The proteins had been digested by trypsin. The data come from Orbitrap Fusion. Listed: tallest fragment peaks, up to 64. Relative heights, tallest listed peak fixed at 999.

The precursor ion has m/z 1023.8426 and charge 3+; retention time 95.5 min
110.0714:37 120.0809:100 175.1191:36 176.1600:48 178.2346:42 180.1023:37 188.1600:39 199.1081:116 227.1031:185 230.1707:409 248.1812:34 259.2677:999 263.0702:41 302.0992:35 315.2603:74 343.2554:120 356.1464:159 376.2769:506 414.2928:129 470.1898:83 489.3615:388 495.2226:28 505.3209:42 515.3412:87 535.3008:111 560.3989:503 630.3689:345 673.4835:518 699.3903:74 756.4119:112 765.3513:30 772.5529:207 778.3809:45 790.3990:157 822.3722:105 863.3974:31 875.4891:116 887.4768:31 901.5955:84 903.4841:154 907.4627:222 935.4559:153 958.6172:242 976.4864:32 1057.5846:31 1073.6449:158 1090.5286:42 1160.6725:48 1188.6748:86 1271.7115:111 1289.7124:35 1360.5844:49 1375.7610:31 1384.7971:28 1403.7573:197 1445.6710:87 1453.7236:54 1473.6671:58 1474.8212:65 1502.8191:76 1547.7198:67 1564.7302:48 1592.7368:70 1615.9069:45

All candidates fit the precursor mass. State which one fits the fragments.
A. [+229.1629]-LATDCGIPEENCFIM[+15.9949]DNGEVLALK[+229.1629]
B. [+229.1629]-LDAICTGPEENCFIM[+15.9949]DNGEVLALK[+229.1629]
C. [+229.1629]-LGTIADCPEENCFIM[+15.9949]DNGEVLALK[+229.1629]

Option A. Totals of matched b and y ions: 13 for A, 9 for B and 9 for C.

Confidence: firm
Annotation:
y1: 376.28
y2: 489.36
y3: 560.40
y4: 673.48
y5: 772.55
y6: 901.60
y7: 958.62
b1: 343.26
b2: 414.29
b3: 515.34
b4: 630.37
b6: 790.40
b7: 903.48
a1: 315.26
a7: 875.49
int PE-CO: 199.11
int PE: 227.10
int M[+15.9949]D: 263.07
int PEE: 356.15
int PEEN: 470.19
Imm-F: 120.08
whole tag: 230.17